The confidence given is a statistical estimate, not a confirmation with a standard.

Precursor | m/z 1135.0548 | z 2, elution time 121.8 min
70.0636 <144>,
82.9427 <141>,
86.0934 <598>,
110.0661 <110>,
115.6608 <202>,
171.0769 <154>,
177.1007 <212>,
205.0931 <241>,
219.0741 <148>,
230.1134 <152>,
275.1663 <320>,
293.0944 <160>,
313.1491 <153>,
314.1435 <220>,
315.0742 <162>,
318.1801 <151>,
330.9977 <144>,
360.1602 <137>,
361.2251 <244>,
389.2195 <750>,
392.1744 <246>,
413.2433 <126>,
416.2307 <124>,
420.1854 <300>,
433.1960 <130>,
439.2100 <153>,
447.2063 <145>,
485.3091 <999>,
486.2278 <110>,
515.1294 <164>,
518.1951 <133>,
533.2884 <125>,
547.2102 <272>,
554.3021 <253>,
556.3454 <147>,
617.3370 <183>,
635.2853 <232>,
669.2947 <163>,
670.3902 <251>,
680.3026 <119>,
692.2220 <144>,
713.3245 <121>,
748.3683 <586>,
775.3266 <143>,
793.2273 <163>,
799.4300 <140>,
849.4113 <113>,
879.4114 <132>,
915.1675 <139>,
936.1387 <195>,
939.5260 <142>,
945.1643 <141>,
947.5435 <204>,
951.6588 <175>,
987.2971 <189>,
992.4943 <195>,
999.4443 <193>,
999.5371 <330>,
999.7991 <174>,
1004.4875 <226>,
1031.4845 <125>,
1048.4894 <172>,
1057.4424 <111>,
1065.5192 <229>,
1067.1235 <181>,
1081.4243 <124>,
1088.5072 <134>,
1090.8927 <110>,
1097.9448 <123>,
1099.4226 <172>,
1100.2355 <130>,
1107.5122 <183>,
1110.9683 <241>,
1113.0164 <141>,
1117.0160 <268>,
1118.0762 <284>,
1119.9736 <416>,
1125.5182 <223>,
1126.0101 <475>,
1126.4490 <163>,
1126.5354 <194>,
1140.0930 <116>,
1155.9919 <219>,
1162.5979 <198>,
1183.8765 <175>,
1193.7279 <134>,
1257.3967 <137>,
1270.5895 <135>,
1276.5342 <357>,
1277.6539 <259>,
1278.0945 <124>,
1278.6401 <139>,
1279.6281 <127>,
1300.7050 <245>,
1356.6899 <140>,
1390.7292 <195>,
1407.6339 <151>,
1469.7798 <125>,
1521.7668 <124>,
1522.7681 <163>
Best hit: AIGFIDMMIDYSLENAPLQK, 90%
Formula: C102H161N23O31S2
Monoisotopic mass: 2268.1170 Da
Precursor mass error: -9.7 ppm
Explained intensity: 30%
Bond coverage: 12 of 19
Precursor neutral mass: 2268.095 Da
Order not fixed by the main ion series: A1-F4, I5-D6, S12-L13, P17-L18, Q19-K20
Ions assigned:
70.06: immonium P
275.17: y2
318.18: int(IGF)
360.16: int(IDM)
361.23: a4
389.22: b4
485.31: y4
556.35: y5
617.34: b6
670.39: y6
748.37: b7
799.43: y7
879.41: b8
992.49: b9
999.54: y9
1107.51: b10
1126.54: parent-NH3^2
1162.60: y10
1270.59: b11
1277.65: y11
1390.73: y12
1521.77: y13
1522.77: y13 isotope

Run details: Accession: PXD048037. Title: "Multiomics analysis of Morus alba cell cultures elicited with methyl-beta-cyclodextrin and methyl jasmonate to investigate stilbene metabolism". Biological source: Morus alba. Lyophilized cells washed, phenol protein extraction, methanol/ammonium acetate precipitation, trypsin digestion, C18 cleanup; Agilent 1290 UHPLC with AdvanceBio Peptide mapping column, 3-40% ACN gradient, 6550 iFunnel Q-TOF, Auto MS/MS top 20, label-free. Conditions of this sample: material: suspension culture cells; extract: total protein, phenol extraction, tryptic digest. Digested with trypsin. Recorded with CID fragmentation (instrument: 6550 iFunnel Q-TOF LC/MS).